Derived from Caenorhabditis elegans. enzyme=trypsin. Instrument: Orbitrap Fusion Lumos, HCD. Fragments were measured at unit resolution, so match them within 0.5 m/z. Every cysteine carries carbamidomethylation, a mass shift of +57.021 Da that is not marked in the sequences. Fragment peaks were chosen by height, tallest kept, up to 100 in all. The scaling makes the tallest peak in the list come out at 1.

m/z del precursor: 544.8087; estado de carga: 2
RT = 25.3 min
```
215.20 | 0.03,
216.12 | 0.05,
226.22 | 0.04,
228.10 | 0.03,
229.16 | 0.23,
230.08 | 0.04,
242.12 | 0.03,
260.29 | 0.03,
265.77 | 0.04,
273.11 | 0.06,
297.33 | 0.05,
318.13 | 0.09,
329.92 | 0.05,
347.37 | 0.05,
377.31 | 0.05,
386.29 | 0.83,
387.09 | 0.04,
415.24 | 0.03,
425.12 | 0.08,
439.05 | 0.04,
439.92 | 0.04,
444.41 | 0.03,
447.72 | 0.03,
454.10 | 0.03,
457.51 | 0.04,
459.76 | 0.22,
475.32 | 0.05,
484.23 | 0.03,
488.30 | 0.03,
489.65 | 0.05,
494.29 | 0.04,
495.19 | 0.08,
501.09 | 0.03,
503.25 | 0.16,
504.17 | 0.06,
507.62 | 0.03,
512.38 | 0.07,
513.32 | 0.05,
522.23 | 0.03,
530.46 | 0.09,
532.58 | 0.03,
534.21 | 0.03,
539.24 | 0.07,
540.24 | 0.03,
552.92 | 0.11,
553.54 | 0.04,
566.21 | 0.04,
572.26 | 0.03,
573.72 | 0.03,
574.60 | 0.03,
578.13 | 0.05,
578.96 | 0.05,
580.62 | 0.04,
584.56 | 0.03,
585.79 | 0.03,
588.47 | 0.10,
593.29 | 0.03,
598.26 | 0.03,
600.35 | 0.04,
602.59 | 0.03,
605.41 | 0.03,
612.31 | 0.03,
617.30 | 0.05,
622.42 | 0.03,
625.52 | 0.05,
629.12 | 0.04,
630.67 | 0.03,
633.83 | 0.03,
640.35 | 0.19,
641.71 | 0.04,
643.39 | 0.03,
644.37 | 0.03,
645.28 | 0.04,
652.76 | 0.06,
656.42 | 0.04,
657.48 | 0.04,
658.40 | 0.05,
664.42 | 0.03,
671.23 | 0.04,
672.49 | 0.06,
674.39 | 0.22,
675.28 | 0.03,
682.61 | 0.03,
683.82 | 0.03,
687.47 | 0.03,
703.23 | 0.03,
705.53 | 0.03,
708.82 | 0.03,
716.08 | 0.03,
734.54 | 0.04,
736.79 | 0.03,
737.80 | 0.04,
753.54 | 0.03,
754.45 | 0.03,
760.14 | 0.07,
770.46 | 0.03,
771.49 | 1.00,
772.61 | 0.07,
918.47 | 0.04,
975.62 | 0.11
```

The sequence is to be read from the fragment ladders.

The 2+ precursor ion, m/z 544.8087, has neutral mass 1087.603 Da.

y series (read from the C-terminus; start 19.018, water plus a proton):
y2 260.29: +241.27 = a gap that could be K/Q + L/I
y3 347.37: +87.08 = S
y4 475.32: +127.95 = K/Q
y6 617.30: +141.98 = maybe A + A
y7 674.39: +57.09 = G
y8 771.49: +97.10 = P
y9 918.47: +146.98 = F
y10 975.62: +57.15 = G
End of the y ladder to MH+: 112.99 = L/I

The b series goes from the N-terminus, and its starting value is a proton (1.007):
b? 318.13: +317.12 = a gap that could be M + W
b? 415.24: +97.11 = P

What the steps support is LGFPG[141.98](K/Q)S[241.27]; they leave the rest open. L = Leu or Ile.

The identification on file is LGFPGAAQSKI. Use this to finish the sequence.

141.98 Da is AA, whose residues add up to 142.074.
241.27 Da is KI, whose residues add up to 241.179.
The peptide's calculated mass is 1087.603 Da.

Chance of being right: 99%
Identified fragments:
ion	m/z
y2	260.29
y3	347.37
y4	475.32
y6	617.30
y7	674.39
y8	771.49
y8^2	386.29
y9	918.47
y9^2	459.76
y10	975.62
b3	318.13
b4	415.24
y7-H2O	656.42
y7+i	675.28
y8+i	772.61